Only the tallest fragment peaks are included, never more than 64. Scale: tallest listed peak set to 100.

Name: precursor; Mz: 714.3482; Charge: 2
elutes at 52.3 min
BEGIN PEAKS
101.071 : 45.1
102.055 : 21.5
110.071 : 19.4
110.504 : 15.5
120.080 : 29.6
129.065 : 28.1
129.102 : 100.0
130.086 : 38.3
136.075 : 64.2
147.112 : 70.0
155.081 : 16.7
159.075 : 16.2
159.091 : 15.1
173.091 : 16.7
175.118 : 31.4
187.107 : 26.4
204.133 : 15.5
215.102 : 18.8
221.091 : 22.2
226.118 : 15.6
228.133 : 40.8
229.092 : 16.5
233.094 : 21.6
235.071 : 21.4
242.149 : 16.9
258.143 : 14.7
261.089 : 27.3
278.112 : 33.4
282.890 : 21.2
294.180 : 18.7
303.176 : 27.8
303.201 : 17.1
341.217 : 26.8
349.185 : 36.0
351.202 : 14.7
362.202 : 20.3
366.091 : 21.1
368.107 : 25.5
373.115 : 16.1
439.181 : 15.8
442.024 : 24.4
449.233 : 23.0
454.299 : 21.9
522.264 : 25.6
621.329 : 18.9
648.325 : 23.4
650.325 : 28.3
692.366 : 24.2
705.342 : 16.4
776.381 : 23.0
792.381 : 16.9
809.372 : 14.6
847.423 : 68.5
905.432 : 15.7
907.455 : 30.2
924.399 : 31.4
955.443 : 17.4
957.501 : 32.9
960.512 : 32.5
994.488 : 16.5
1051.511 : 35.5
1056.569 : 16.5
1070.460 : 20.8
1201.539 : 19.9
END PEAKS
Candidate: YGGVGSSGAAVGGGGFK [very high, 99%]
Modified residues: none
Elemental formula: C62H94N18O21
Intensity explained: 38%
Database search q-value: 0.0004
Taxon: Sparus aurata
Cleavage: one end was not made by the enzyme
Stretches of unproven order: Y1-G2, S7-A9
Ion assignments: y1 (147.112) | y2 (294.180) | y3 (351.202) | y6 (522.264) | y7 (621.329) | y8 (692.366) | y11 (907.455) | y12 (994.488) | y13 (1051.511) | b2 (221.091) | b3 (278.112) | y1-H2O (129.102) | y1-NH3 (130.086) | parent-H2O^2 (705.342) | int. AVG (228.133) | int. GGGG (229.092) | int. AAV (242.149) | imm(F) (120.080) | imm(Y) (136.075)

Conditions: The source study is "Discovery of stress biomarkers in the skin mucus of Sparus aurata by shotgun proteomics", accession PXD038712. Sampled organism(s): Sparus aurata. The peptides result from digestion with trypsin. The instrument used was Q Exactive.